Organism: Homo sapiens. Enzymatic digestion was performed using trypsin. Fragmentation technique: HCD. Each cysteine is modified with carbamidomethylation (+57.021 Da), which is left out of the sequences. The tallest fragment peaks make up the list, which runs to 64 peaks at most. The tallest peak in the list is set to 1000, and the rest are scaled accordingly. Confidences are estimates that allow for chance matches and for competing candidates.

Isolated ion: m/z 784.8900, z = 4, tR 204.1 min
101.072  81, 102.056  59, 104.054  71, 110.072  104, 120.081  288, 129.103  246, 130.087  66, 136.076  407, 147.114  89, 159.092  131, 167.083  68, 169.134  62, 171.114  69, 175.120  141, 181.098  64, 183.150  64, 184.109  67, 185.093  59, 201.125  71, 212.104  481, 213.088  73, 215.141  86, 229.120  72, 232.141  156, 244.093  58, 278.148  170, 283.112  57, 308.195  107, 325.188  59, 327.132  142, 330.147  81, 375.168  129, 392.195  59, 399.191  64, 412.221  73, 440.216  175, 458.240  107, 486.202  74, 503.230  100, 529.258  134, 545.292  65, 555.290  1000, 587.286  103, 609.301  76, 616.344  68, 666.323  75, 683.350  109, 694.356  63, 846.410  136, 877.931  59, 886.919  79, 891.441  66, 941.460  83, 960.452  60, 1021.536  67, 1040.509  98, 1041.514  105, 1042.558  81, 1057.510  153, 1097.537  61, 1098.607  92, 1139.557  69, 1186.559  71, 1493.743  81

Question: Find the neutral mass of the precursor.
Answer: Subtract 1.00728 from the m/z and multiply the result by 4: 3135.531 Da.

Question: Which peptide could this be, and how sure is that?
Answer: DPNLFPFEKEGPHYTPPIPNYQPPEGR [99%]

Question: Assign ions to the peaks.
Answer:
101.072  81 Q immonium, 102.056  59 E immonium, 104.054  71 none, 110.072  104 H immonium, 120.081  288 F immonium, 129.103  246 none, 130.087  66 none, 136.076  407 Y immonium, 147.114  89 none, 159.092  131 none, 167.083  68 none, 169.134  62 none, 171.114  69 none, 175.120  141 y1, 181.098  64 y3++, 183.150  64 none, 184.109  67 PN-CO internal, 185.093  59 a2, 201.125  71 none, 212.104  481 PN internal, 213.088  73 b2, 215.141  86 none, 229.120  72 none, 232.141  156 y2, 244.093  58 none, 278.148  170 y5++, 283.112  57 none, 308.195  107 PPI internal, 325.188  59 PNL internal, 327.132  142 b3, 330.147  81 none, 375.168  129 PNY internal, 392.195  59 none, 399.191  64 none, 412.221  73 a4, 440.216  175 b4, 458.240  107 y4, 486.202  74 none, 503.230  100 PNYQ internal, 529.258  134 y9++, 545.292  65 none, 555.290  1000 y5, 587.286  103 b5, 609.301  76 b10++, 616.344  68 none, 666.323  75 b6-H2O, 683.350  109 y6, 694.356  63 none, 846.410  136 y7, 877.931  59 none, 886.919  79 b15++, 891.441  66 none, 941.460  83 none, 960.452  60 b8, 1021.536  67 none, 1040.509  98 b18++, 1041.514  105 none, 1042.558  81 none, 1057.510  153 y9, 1097.537  61 none, 1098.607  92 none, 1139.557  69 none, 1186.559  71 none, 1493.743  81 none

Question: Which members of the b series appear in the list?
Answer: b2, b3, b4, b5, b8, b10, b15 and b18.